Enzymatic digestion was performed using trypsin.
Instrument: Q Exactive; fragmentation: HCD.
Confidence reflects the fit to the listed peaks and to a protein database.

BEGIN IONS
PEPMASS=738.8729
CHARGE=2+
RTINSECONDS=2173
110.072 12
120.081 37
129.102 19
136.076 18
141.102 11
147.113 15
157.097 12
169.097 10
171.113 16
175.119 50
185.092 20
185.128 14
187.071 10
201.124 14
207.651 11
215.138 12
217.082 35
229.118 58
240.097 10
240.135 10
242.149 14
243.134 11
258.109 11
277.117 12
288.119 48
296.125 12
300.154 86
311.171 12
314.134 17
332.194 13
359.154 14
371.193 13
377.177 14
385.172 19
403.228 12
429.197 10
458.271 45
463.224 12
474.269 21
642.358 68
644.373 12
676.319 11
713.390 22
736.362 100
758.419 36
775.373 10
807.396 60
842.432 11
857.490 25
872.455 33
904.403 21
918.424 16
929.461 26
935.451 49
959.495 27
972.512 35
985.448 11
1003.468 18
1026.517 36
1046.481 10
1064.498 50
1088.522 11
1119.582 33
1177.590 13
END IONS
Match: LDALEQAPYVSDR
Match probability: 99%
Not ruled out: none in contention
Molecular formula: C64H101N17O23
Intensity explained: 37%
Cleavages seen: 8 of 12
Precursor neutral mass: 1475.731 Da
Stretches of unproven order: L1-D2, P8-V10, S11-D12
Peak identities:
* 136.08 = imm Y
* 175.12 = y1
* 201.12 = a2
* 229.12 = b2
* 300.15 = b3
* 371.19 = internal LEQ
* 377.18 = y3
* 429.20 = internal DALE
* 736.36 = y6
* 807.40 = y7
* 918.42 = y8-NH3
* 935.45 = y8
* 1046.48 = y9-H2O
* 1064.50 = y9
* 1177.59 = y10